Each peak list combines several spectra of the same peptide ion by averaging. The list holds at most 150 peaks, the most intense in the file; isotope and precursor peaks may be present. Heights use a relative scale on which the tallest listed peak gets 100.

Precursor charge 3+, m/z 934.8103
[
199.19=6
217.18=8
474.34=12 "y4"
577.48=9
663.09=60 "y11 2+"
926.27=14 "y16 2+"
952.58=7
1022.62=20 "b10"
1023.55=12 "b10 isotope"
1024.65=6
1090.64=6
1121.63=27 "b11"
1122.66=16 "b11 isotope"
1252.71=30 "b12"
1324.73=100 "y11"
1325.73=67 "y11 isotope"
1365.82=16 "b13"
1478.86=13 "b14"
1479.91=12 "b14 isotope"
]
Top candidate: KPVGPEDEVAVMIIPDHQMLEAVER
ID confidence: 90%
Molecular formula: C122H200N32O39S2
Matched intensity: 91%

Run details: The sample was prepared from Zea mays. MS2 fragmentation method: HCD. Fragment m/z values are accurate only to about 0.5.